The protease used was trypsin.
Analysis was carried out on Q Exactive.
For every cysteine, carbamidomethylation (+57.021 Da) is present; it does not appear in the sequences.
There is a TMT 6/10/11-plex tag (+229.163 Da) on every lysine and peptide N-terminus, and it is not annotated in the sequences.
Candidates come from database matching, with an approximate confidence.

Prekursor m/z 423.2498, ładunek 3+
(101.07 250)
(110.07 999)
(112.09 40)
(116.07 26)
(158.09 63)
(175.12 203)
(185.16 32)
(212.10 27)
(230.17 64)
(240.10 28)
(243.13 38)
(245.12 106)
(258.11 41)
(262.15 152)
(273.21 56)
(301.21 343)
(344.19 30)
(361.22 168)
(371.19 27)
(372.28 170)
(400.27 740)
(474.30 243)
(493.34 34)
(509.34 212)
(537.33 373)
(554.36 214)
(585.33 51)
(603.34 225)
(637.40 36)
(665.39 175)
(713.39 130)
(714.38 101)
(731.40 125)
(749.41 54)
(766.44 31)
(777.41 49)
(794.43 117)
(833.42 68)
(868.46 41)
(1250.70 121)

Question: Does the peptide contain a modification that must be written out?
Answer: None to report.

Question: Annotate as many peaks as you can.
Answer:
y1	175.12
y2	262.15
y3	361.22
y4	474.30
y5	603.34
y6	731.40
y7	868.46
b1	301.21
b2	400.27
b3	537.33
b4	665.39
b5	794.43
y1-NH3	158.09
y2-NH3	245.12
y3-NH3	344.19
y5-H2O	585.33
y6-H2O	713.39
y6-NH3	714.38
b5-NH3	777.41
a1	273.21
a2	372.28
a3	509.34
a4	637.40
a5	766.44
internal-QE-H2O	240.10
internal-EL	243.13
internal-QE	258.11
internal-QEL	371.19
Imm-Q	101.07
Imm-H	110.07
Imm-R-NH3	112.09
cleaved tag	230.17

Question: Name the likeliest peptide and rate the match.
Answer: AVHQELVSR - 99%